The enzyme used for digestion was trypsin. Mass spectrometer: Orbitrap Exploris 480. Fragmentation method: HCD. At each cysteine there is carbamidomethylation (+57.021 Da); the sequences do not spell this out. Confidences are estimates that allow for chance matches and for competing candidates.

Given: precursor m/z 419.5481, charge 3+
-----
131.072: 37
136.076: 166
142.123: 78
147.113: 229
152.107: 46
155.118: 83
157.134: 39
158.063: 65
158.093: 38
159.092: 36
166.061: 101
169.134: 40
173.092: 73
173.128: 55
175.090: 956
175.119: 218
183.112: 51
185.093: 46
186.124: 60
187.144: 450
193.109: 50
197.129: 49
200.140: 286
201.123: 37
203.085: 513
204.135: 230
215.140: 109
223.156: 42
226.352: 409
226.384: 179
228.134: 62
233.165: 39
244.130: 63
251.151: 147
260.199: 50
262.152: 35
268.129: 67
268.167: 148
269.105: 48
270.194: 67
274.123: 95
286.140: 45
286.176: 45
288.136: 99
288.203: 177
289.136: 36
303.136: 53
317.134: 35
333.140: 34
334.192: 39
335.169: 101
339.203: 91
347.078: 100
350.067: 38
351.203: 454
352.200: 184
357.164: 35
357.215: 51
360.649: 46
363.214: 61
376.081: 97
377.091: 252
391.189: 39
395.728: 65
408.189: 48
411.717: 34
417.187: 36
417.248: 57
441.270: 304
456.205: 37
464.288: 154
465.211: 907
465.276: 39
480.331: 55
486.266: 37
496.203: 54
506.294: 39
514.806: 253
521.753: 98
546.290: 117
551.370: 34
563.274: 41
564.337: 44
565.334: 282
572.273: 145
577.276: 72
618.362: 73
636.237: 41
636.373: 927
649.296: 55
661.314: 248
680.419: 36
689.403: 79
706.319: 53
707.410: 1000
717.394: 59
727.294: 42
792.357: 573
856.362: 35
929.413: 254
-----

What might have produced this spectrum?
* LTIHMDEELR: 99%

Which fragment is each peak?
| m/z | ion |
|---|---|
| 465.211 | y7^2+ |
| 792.357 | y6 |
| 187.144 | a2 |
| 929.413 | y7 |
| 661.314 | y5 |
| 175.119 | y1 |
| 352.200 | int. TIH |
| 288.203 | y2 |
| 572.273 | y9^2+ |
| 546.290 | y4 |
| 215.140 | b2 |
| 521.753 | y8^2+ |
| 270.194 | y2-18 |
| 417.248 | y3 |
| 197.129 | b2-18 |
| 563.274 | y9-18^2+ |
| 465.276 | b4 |
| 158.093 | y1-17 |
| 456.205 | y7-18^2+ |
Likely also present: MAATLFGK, charge 2, m/z 419.73; its peaks: y1 147.113, b2 203.085, y2 204.135, b3 274.123, y3 351.203, y4 464.288, y5 565.334, y6 636.373, y7 707.410